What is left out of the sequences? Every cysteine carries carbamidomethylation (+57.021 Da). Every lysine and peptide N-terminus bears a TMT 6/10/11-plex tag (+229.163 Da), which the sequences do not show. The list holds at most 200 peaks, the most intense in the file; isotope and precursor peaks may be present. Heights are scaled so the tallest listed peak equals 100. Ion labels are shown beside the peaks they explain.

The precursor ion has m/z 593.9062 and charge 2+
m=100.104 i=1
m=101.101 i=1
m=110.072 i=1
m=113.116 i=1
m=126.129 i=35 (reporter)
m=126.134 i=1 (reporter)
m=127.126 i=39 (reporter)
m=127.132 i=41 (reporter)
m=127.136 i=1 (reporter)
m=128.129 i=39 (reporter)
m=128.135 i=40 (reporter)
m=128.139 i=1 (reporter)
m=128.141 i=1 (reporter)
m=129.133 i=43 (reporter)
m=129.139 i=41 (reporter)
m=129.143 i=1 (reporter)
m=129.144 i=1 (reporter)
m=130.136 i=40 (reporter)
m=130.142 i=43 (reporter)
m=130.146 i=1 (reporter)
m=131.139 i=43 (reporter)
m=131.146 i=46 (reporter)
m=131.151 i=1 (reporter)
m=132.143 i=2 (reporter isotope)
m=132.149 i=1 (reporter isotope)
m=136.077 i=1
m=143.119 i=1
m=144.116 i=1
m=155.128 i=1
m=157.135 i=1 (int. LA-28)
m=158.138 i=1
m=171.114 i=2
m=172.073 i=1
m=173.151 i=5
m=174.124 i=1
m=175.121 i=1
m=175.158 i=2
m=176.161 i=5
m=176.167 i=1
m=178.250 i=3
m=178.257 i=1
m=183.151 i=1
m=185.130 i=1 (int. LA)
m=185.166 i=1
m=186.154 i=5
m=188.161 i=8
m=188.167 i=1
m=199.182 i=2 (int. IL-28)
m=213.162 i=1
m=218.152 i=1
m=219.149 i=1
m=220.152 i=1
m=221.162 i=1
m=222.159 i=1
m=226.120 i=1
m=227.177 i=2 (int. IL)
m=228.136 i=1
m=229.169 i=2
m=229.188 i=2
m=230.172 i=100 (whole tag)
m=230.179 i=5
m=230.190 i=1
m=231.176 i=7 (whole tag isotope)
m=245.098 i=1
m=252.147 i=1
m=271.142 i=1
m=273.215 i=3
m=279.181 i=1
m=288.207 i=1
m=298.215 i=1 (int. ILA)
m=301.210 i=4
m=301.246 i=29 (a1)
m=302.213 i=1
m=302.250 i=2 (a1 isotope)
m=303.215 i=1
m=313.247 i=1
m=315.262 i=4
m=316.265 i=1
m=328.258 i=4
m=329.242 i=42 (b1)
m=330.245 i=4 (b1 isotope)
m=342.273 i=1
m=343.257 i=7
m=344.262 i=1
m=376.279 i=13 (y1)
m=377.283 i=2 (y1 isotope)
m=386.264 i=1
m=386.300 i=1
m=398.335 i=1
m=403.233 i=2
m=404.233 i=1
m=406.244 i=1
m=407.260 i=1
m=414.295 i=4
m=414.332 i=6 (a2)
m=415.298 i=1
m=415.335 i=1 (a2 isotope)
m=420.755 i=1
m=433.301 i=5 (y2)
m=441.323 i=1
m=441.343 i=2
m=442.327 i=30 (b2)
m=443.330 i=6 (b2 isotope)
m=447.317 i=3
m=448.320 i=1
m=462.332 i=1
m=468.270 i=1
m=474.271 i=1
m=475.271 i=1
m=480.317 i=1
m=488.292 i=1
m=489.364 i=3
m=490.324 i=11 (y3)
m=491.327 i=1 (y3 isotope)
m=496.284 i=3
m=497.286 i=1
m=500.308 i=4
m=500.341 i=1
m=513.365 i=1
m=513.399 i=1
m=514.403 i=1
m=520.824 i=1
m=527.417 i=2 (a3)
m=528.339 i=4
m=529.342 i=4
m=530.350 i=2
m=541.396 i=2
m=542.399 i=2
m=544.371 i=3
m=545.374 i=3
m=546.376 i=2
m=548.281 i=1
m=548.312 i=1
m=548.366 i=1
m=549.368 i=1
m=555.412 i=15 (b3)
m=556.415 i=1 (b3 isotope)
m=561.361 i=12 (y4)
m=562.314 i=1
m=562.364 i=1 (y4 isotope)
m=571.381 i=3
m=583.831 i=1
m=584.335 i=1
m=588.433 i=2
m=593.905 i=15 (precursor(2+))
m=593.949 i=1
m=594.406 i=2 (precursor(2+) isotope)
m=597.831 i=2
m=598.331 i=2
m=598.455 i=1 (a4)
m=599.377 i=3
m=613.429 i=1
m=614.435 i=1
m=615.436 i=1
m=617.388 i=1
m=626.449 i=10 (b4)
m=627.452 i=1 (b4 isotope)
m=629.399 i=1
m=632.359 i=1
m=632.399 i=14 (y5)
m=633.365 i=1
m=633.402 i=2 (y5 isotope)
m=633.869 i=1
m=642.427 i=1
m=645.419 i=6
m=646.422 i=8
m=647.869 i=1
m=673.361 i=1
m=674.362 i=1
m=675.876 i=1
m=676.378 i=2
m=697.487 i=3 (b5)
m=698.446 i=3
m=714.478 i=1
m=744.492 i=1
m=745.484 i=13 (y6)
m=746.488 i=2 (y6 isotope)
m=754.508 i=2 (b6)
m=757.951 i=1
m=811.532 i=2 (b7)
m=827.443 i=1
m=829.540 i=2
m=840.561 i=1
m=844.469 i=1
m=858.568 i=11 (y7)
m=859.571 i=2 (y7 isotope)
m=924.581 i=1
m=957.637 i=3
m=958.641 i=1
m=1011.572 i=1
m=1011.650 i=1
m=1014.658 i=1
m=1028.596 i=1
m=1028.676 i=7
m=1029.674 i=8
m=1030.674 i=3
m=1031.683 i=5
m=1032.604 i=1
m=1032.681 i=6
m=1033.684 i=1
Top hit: VILAAGGK [very strong, 99%]
Chemical formula: C49[13C]8H101N11[15N]2O13
Monoisotopic mass: 1185.7851 Da
Precursor error: +10.7 ppm
Cleavages seen: 7 of 7
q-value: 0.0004
Species: Desulfitobacterium hafniense
Order not fixed by the main ion series: none

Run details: Species: Desulfitobacterium hafniense DCB-2. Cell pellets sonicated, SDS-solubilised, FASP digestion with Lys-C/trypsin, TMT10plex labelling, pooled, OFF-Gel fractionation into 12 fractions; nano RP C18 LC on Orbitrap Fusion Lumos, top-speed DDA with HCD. Recorded for this sample: strain: DCB-2; material: cells; extract: OFF-Gel peptide fraction; fraction: 12. The sample was digested using trypsin. Run on Orbitrap Fusion Lumos, fragmented with HCD.